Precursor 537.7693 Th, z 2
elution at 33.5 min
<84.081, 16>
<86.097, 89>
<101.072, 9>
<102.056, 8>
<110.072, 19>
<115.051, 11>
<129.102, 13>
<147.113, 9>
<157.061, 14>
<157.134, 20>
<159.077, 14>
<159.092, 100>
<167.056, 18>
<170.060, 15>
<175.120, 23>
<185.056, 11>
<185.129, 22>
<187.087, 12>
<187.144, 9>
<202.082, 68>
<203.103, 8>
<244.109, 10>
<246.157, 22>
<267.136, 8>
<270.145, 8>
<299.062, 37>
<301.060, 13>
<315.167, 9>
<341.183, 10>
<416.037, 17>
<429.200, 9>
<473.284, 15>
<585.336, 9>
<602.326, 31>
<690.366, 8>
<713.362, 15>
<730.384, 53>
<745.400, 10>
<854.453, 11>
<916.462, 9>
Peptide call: TGWQENIAR, probability 0.99
Modifications: none; Precursor error: -1.3 ppm; Intensity explained: 54%; Bonds covered: 6 of 8; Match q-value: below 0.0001; From protein: Cob(II)yrinic acid a,c-diamide reductase (Pden_2527, A1B520); Measured neutral mass: 1073.524 Da; Stretches of unproven order: T1-G2, N6-I7
Identified fragments: 175.120 y1 | 246.157 y2 | 473.284 y4 | 602.326 y5 | 730.384 y6 | 916.462 y7 | 159.077 b2 | 713.362 y6-17 | 157.134 int IA-28 | 185.129 int IA | 244.109 int GW | 86.097 imm L/I | 101.072 imm Q | 102.056 imm E | 159.092 imm W

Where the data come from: This sample is of Paracoccus denitrificans PD1222 origin. Mid-exponential cells in minimal medium with succinate or glycolate; SDS lysis with heat and sonication, TCEP reduction, iodoacetamide alkylation, SP3 cleanup, trypsin digestion, C18 desalting; LC-MS/MS on Q Exactive. The protease used was trypsin. Acquisition was done on Q Exactive.